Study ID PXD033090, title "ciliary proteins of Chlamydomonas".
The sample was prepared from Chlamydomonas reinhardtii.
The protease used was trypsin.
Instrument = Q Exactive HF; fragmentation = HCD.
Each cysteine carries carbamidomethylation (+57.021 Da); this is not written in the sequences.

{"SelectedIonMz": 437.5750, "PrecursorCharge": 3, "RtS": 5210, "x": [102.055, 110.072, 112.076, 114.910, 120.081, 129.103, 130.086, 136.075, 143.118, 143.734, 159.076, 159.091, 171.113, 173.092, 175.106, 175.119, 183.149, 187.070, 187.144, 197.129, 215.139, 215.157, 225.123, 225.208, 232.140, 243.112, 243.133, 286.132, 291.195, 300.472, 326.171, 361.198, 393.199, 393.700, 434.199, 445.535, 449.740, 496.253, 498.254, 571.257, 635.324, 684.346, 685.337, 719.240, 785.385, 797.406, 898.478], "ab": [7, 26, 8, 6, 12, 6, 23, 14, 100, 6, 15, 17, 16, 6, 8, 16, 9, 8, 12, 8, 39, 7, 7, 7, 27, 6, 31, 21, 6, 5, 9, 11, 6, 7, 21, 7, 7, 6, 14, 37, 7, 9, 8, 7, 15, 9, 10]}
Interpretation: GILELTLHSDGR
Conf.: confident, 99%
Modified residues: none; Formula: C56H95N17O19; Monoisotopic mass: 1309.6990 Da; Cleavages seen: 8 of 11; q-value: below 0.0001; From protein: Ion transport domain-containing protein (CHLRE_09g390578v5, A0A2K3DE40); Precursor neutral mass: 1309.703 Da
Interpreted peaks: 102.055 Imm-E | 110.072 Imm-H | 143.118 a2 | 171.113 b2 | 175.119 y1 | 187.144 internal LT-CO | 197.129 internal LT-H2O | 215.139 internal LT | 225.123 internal LE-H2O | 232.140 y2 | 243.133 internal LE | 286.132 y5(2+) | 393.199 y7(2+) | 434.199 y4 | 449.740 y8(2+) | 571.257 y5 | 684.346 y6 | 785.385 y7 | 898.478 y8